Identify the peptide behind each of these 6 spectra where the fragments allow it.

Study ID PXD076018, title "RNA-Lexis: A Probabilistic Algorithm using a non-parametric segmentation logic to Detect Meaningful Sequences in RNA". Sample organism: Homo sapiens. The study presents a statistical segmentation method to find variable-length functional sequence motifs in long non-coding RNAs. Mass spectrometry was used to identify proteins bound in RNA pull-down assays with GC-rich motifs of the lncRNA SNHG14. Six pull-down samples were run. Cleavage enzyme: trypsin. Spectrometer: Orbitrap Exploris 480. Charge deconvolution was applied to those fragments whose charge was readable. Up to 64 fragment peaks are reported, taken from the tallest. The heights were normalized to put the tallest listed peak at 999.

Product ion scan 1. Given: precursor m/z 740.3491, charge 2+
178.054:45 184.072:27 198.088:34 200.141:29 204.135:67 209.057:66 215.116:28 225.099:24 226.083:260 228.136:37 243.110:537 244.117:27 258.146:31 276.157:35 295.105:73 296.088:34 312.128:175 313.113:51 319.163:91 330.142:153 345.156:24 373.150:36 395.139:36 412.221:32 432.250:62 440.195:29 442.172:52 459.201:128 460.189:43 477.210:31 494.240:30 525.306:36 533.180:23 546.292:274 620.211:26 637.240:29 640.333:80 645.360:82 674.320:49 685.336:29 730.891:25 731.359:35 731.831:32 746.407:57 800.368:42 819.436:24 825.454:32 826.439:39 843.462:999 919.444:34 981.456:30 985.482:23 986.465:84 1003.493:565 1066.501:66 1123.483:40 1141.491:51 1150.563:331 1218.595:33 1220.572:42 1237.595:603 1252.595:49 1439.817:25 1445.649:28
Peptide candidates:
1. NQSFC(cam)PTVNLDK(cam), medium, 70%
2. something unlisted, very low, 30%
Peak identities: 204.135: y1; 319.163: y2; 432.250: y3; 546.292: y4; 645.360: y5; 746.407: y6; 843.462: y7; 1003.493: y8; 1150.563: y9; 1237.595: y10; 243.110: b2; 330.142: b3; 477.210: b4; 637.240: b5; 825.454: y7-H2O; 826.439: y7-NH3; 985.482: y8-H2O; 986.465: y8-NH3; 1220.572: y10-NH3; 674.320: y11-H2O++; 225.099: b2-H2O; 226.083: b2-NH3; 312.128: b3-H2O; 313.113: b3-NH3; 459.201: b4-H2O; 460.189: b4-NH3; 620.211: b5-NH3; 215.116: a2; 200.141: int NL-CO; 228.136: int NL; 395.139: int SFC(cam); 412.221: int PTVN; 525.306: int PTVNL; 640.333: int PTVNLD

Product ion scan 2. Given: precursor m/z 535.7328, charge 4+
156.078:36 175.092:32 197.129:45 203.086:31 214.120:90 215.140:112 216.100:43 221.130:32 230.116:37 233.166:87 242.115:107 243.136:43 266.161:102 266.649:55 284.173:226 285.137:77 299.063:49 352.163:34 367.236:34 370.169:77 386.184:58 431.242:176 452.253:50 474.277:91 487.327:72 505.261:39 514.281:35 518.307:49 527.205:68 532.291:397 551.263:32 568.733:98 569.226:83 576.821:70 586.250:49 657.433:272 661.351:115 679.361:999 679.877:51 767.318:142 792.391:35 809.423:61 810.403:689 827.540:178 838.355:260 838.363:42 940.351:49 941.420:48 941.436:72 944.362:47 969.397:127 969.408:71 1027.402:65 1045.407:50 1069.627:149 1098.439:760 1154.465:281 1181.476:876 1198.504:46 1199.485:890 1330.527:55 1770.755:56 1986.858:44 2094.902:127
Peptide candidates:
1. (cam)-PSQMEHAMETMMFTFHK, medium, 70%
2. something unlisted, very low, 30%
Peak identities: 284.173: y2; 431.242: y3; 532.291: y4; 266.649: y4++; 679.361: y5; 810.403: y6; 941.436: y7; 1770.755: y14; 242.115: b2; 767.318: b6; 838.355: b7; 969.397: b8; 1098.439: b9; 1199.485: b10; 1330.527: b11; 266.161: y2-H2O; 514.281: y4-H2O; 661.351: y5-H2O; 792.391: y6-H2O; 352.163: b3-H2O; 1181.476: b10-H2O; 214.120: a2; 175.092: int AM-CO; 203.086: int AM; 216.100: int SQ; 285.137: int FH; 386.184: int TFH

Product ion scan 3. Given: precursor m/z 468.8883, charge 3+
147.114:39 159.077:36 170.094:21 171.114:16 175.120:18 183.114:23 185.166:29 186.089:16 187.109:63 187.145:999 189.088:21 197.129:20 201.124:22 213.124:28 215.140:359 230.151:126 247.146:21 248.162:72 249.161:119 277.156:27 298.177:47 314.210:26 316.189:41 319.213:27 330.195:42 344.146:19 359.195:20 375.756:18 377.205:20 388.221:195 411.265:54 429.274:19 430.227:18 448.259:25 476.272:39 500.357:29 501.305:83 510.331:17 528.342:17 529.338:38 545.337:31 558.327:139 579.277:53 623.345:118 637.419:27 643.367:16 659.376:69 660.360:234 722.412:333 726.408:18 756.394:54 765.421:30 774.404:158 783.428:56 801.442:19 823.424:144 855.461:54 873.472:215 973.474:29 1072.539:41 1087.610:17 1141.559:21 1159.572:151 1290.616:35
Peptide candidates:
1. NMSVH(cam)LSPC(cam)FR, low, 40%
2. something unlisted, low, 60%
Peak identities: 175.120: y1; 579.277: y4; 973.474: y7; 1072.539: y8; 1159.572: y9; 1290.616: y10; 1141.559: y9-H2O

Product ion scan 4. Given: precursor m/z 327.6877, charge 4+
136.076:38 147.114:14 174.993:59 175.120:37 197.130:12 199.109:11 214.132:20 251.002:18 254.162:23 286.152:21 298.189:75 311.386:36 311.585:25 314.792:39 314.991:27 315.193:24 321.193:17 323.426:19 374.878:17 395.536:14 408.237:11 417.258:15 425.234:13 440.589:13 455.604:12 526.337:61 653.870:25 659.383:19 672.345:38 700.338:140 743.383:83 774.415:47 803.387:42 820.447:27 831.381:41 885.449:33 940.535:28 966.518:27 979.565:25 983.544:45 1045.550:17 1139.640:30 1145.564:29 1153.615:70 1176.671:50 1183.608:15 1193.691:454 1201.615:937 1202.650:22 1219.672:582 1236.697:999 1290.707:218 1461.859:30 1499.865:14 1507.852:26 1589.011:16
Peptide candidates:
1. APRPTRPDK(carb)AR, fairly high, 85%
2. something unlisted, very low, 15%
Mods: carbamylation on K9 | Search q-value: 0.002
Peak identities: 175.120: y1; 417.258: y3; 983.544: y8; 1139.640: y9; 1236.697: y10; 966.518: y8-NH3; 1219.672: y10-NH3; 1045.550: b9-NH3

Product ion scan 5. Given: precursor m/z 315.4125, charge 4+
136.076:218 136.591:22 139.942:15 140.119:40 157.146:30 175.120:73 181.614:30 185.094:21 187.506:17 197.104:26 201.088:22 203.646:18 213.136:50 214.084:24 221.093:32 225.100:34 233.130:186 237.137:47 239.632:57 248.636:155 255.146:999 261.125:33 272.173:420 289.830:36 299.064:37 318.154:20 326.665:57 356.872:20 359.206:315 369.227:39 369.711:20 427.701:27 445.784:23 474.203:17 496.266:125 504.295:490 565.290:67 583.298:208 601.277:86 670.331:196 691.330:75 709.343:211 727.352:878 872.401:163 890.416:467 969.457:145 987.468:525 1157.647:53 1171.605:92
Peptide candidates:
1. SR(me2)PYGSSHSPR, fairly high, 85%
2. something unlisted, very low, 15%
Mods: dimethylation on R2 | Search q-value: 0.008
Peak identities: 175.120: y1; 359.206: y3; 496.266: y4; 248.636: y4++; 583.298: y5; 670.331: y6; 727.352: y7; 890.416: y8; 1171.605: y10; 272.173: b2; 136.591: b2++; 369.227: b3; 987.468: b9; 239.632: y4-H2O++; 565.290: y5-H2O; 326.665: y6-H2O++; 709.343: y7-H2O; 872.401: y8-H2O; 255.146: b2-NH3; 969.457: b9-H2O; 185.094: int SP; 197.104: int SH-CO; 221.093: int YG; 225.100: int SH; 233.130: int PY-CO; 261.125: int PY; 136.076: immonium Y

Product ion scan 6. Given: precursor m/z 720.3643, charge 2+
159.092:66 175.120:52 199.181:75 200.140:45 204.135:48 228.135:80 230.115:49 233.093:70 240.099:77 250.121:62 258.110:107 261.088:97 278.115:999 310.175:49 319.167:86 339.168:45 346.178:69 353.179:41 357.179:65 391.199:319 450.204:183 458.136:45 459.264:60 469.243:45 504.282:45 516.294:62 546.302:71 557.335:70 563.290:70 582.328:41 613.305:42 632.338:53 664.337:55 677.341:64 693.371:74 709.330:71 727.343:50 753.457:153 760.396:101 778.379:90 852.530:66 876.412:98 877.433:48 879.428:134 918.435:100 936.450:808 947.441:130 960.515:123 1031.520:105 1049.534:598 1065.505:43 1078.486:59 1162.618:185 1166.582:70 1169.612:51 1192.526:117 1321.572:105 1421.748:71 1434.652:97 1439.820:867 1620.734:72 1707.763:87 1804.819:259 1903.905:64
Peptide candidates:
1. YNILGTNTIMDK(cam), medium, 65%
2. YNILGTNTIMD(cam)K, very low, 5%
3. something unlisted, very low, 30%
The site of the modification is ambiguous.
Peak identities for the first candidate: 204.135: y1; 319.167: y2; 450.204: y3; 563.290: y4; 664.337: y5; 778.379: y6; 879.428: y7; 936.450: y8; 1049.534: y9; 1162.618: y10; 278.115: b2; 391.199: b3; 504.282: b4; 918.435: y8-H2O; 1031.520: y9-H2O; 261.088: b2-NH3; 250.121: a2; 200.140: int NI-CO; 228.135: int NI; 346.178: int TIM